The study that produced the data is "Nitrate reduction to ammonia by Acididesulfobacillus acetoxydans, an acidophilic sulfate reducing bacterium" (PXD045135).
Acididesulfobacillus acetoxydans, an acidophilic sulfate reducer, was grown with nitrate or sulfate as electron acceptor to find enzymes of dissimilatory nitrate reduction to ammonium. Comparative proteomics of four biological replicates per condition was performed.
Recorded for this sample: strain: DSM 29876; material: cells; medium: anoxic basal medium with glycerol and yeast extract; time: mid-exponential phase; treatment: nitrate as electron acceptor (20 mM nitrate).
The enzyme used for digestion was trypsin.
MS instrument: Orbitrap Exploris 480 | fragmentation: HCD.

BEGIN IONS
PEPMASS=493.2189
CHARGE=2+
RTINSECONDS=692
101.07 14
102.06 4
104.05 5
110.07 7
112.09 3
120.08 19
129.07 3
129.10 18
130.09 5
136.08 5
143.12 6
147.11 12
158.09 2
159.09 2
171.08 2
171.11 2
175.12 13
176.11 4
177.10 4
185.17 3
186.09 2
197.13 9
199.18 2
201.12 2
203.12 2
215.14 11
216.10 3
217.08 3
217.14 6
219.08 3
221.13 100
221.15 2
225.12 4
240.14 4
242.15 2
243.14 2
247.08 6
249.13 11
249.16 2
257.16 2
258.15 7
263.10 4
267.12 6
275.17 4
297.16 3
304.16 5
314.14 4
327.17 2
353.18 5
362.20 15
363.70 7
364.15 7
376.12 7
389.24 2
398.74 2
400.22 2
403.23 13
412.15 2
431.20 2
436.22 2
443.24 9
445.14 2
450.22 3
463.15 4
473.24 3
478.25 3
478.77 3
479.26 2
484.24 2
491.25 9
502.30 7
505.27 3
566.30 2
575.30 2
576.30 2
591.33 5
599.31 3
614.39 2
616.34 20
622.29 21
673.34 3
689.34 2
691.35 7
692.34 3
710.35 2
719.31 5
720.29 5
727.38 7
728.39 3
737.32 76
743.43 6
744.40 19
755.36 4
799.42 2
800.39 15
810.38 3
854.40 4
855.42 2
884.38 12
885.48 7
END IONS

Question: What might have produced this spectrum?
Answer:
  TFDMESQK | very strong

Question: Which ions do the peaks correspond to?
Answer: 221.13 -> a2; 737.32 -> y6; 622.29 -> y5; 120.08 -> Imm-F; 129.10 -> y1-H2O; 362.20 -> y3; 101.07 -> Imm-Q; 147.11 -> y1; 884.38 -> y7; 249.13 -> b2; 491.25 -> y4; 376.12 -> internal-DME; 364.15 -> b3; 258.15 -> y2-NH3; 247.08 -> internal-DM; 130.09 -> y1-NH3; 104.05 -> Imm-M; 719.31 -> y6-H2O; 720.29 -> y6-NH3; 463.15 -> internal-DMES; 263.10 -> internal-FD; 102.06 -> Imm-E; 275.17 -> y2; 473.24 -> y4-H2O; 217.08 -> internal-ES; 219.08 -> internal-DM-CO; 216.10 -> internal-SQ; 257.16 -> y2-H2O